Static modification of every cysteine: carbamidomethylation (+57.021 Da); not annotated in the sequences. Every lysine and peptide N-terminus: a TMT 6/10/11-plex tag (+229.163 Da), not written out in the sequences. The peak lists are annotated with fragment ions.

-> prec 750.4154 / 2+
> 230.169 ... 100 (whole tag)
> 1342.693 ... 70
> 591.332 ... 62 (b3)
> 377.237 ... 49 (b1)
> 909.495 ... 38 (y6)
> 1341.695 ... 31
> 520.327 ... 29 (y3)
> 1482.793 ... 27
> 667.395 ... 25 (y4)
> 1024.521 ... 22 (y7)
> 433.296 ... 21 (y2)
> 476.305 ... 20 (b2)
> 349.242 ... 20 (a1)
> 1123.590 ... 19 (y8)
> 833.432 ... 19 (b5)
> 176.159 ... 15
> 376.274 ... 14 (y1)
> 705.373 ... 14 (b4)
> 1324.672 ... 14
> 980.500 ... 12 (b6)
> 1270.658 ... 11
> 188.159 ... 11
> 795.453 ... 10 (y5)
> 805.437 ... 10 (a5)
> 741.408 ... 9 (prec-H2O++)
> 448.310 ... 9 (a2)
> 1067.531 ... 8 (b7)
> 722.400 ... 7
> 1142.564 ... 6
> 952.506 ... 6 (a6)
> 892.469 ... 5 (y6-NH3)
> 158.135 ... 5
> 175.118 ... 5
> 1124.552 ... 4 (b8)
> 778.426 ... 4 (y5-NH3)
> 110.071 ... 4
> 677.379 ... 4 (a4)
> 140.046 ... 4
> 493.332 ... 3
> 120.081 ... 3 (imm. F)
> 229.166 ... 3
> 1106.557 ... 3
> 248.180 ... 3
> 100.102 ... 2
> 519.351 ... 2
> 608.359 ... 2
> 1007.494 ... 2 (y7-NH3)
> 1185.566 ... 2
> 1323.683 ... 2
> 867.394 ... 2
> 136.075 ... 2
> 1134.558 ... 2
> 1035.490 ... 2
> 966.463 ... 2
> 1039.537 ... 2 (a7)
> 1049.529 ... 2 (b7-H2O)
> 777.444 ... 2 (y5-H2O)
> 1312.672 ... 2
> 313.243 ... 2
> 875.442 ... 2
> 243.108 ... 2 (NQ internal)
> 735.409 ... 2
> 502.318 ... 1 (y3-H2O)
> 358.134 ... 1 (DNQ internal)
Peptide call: FVDNQFSGK, secure, 99%
Modifications: only the fixed ones
Mass error: -1.6 ppm
Species: Nematostella vectensis

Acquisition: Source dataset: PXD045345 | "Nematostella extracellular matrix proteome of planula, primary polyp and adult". The sample was obtained from Nematostella vectensis. Experimental condition: material: decellularized mesoglea (extracellular matrix). Protease for the digest: trypsin. The peptides were measured on Q Exactive.